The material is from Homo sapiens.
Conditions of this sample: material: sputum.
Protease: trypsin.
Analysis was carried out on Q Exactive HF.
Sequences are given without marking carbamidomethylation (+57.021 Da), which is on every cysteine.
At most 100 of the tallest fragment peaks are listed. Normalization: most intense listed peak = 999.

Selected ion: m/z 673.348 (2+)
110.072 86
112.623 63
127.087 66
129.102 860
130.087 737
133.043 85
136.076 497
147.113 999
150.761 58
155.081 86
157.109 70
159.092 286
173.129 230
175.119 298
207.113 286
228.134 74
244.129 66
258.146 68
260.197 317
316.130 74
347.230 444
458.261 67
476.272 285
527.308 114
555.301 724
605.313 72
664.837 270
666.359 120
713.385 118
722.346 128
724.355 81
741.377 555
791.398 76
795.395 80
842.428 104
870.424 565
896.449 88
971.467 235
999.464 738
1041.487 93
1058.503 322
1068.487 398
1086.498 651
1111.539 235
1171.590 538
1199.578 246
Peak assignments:
| m/z | ion |
|---|---|
| 147.113 | y1 |
| 260.197 | y2 |
| 347.230 | y3 |
| 476.272 | y4 |
| 605.313 | y5 |
| 791.398 | y6 |
| 555.301 | b5 |
| 741.377 | b6 |
| 870.424 | b7 |
| 999.464 | b8 |
| 1086.498 | b9 |
| 1199.578 | b10 |
| 129.102 | y1-H2O |
| 130.087 | y1-NH3 |
| 458.261 | y4-H2O |
| 724.355 | b6-NH3 |
| 1068.487 | b9-H2O |
| 527.308 | a5 |
| 713.385 | a6 |
| 842.428 | a7 |
| 971.467 | a8 |
| 1058.503 | a9 |
| 1171.590 | a10 |
| 664.837 | prec-NH3^2 |
| 228.134 | int(QV) |
| 316.130 | int(WE) |
| 159.092 | immonium W |
Candidates: {"RNGQVWEESLK": "99%"}
Matched intensity: 79%
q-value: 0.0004
Source protein: Lactoperoxidase (LPO, P22079)
Position in protein: 86-96
Taxon: Homo sapiens
Specificity: one end was not made by the enzyme
Residues whose order the peaks leave open: R1-V5